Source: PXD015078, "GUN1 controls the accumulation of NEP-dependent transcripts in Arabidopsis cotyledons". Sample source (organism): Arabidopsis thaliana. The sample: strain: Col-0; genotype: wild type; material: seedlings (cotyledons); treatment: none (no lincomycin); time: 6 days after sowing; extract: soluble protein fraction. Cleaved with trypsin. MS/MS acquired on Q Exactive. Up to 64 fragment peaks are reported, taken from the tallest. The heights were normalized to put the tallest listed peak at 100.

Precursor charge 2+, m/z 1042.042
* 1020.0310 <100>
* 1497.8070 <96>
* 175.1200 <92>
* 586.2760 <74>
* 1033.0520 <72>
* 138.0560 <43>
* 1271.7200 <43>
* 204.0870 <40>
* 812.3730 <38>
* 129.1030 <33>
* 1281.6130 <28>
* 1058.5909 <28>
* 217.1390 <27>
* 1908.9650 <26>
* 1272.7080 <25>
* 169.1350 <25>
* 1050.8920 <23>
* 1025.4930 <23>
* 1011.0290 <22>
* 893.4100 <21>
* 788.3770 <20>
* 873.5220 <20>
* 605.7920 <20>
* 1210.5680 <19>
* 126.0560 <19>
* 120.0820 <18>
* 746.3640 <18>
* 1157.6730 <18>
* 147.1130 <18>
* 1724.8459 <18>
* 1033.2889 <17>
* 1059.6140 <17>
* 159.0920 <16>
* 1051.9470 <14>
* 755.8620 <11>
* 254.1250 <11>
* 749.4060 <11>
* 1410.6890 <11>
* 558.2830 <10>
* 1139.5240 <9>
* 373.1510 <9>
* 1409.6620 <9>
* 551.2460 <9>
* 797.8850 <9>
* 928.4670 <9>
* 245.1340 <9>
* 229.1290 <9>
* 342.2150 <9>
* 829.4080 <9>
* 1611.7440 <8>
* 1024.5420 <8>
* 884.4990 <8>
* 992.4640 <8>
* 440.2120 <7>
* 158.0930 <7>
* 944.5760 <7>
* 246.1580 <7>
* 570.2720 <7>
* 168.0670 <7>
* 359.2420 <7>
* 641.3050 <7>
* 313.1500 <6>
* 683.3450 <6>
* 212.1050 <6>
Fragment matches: 175.1200 [y1 +R], 246.1580 [y2 +A], 359.2420 [y3 +L], 873.5220 [y8], 1058.5909 [y10 +NA], 1157.6730 [y11 +V], 1271.7200 [y12 +N], 1497.8070 [y14 +PE], 749.4060 [y14 2+], 373.1510 [b3 +(+27.99)-TWG], 586.2760 [b5 +GR], 812.3730 [b7 +PE], 1025.4930 [b9 +NV], 1139.5240 [b10 +N], 570.2720 [b10 2+], 1210.5680 [b11 +A], 605.7920 [b11 2+], 1281.6130 [b12 +A], 641.3050 [b12 2+], 1409.6620 [b13 +Q], 755.8620 [b14 2+ +T], 1611.7440 [b15 +T], 1724.8459 [b16 +L], 1908.9650 [b18 +LA], 158.0930 [y1-NH3], 229.1290 [y2-NH3], 342.2150 [y3-NH3], 558.2830 [a5], 1033.0520 [precursor-H2O 2+], 159.0920 [imm(W)]
Best candidate: (+27.99)-TWGGRPENVNAAQTTLLAR
Reliability: 80%
Alternative assignments: T(+27.99)WGGRPENVNAAQTTLLAR [5%]
The doubt is over which residue is modified.
Protein match: Fructose-bisphosphate aldolase 2, chloroplastic (FBA2, Q944G9)
Position in protein: 348-366
Taxon: Arabidopsis thaliana
Precursor neutral mass: 2082.069 Da